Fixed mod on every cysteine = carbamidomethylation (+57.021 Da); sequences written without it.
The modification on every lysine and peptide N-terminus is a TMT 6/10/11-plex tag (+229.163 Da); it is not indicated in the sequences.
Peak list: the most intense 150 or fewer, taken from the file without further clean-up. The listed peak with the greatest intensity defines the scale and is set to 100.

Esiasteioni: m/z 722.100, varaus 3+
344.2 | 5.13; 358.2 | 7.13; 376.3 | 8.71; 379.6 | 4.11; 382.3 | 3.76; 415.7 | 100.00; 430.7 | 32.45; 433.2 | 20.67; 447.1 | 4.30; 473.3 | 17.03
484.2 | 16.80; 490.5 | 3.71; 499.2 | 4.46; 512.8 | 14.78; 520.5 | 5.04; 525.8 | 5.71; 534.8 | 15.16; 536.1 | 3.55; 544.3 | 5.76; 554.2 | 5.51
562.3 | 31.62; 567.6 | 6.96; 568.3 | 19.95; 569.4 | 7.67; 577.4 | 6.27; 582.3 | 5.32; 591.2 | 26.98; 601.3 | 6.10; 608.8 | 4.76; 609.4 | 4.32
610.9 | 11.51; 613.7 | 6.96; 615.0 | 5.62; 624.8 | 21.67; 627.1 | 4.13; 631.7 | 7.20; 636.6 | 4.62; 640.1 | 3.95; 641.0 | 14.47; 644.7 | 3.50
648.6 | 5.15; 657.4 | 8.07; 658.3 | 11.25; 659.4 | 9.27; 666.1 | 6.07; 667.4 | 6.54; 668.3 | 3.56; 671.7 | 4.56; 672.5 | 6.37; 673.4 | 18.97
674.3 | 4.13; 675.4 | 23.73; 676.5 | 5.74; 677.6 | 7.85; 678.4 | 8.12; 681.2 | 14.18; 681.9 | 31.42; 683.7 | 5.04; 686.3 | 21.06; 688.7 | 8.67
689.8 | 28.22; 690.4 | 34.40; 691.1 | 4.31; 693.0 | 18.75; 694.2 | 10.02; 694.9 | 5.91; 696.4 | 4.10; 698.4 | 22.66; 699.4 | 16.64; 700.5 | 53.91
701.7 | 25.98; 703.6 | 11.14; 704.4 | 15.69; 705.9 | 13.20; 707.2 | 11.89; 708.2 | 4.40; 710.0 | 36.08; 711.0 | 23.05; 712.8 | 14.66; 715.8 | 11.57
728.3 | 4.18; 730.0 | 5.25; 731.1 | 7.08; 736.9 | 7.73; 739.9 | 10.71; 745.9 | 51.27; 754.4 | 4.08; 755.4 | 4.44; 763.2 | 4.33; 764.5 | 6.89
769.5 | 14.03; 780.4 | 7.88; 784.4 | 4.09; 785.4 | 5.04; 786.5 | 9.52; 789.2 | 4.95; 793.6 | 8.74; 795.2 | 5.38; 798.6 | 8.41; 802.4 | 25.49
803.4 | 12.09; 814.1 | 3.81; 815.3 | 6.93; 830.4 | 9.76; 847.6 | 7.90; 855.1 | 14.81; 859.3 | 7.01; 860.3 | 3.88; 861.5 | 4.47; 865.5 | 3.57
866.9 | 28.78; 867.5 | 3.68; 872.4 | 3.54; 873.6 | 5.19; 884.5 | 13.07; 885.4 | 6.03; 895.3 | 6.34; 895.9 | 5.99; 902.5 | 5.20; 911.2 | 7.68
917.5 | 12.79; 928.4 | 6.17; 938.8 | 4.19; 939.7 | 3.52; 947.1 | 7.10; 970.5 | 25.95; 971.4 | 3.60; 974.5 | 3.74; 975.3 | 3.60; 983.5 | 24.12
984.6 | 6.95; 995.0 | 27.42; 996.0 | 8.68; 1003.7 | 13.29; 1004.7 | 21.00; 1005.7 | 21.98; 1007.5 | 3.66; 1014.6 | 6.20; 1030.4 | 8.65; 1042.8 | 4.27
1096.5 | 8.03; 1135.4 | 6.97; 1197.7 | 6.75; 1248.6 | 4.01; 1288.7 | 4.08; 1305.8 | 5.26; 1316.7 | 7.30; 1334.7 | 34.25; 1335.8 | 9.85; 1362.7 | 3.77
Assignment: KQDHTIVDTVLLAPR
Match confidence: 99%
Theoretical neutral mass: 2163.2781 Da | Explained intensity: 18% | Bond coverage: 8 of 14 | Protein match: Integrin beta-4 (Itgb4, A2A863) | Protein positions: 880-894 | Organism: Mus musculus | Observed mass: 2163.278 Da | Order taken from the database: K1-D3, T9-V10, L12-R15
Marked peaks:
b3 2+ 415.7
b5 2+ 534.8
b7 2+ 641.0
b8 2+ or b2-NH3 698.4
y7 769.5
b10 2+ 798.6
b3 830.4
b11 2+ 855.1
y8 884.5
y8 iso1 885.4
y9 983.5
y9 iso1 984.6
y10 1096.5
y11 1197.7
y12 1334.7
y12 iso1 1335.8

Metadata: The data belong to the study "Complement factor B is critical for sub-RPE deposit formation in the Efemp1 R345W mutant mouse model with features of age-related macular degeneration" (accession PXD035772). The origin of the sample is Mus musculus. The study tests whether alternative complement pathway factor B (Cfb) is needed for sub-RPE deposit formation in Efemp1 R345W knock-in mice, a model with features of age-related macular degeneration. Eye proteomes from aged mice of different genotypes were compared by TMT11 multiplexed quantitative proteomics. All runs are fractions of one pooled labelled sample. Cleavage enzyme: trypsin. Which instrument and fragmentation? Orbitrap Fusion Lumos and CID. Fragment m/z values are accurate only to about 0.5.